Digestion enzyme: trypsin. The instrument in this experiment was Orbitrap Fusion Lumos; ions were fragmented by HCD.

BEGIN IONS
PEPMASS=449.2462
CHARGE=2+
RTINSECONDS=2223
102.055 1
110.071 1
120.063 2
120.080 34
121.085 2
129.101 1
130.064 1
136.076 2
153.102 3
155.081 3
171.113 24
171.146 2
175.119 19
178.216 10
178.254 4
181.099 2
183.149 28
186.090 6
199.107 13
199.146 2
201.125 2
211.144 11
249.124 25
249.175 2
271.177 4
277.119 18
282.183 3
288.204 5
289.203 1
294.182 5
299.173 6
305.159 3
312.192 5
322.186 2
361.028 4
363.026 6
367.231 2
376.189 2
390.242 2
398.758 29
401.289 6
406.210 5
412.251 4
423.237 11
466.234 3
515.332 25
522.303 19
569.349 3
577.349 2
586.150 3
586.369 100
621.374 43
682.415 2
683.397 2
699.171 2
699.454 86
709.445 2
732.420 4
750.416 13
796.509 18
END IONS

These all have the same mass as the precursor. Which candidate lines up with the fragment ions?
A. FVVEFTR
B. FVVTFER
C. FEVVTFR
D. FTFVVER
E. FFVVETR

Chosen: C (FEVVTFR).

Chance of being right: 99%
Peak identities: {"621.374": "y_5+", "120.080": "immonium F", "249.124": "a_2+", "175.119": "y_1+", "522.303": "y_4+", "277.119": "b_2+", "750.416": "y_6+", "423.237": "y_3+", "406.210": "y_3-NH3+", "305.159": "y_2-NH3+", "322.186": "y_2+", "121.085": "immonium F isotope", "376.189": "b_3+", "102.055": "immonium E"}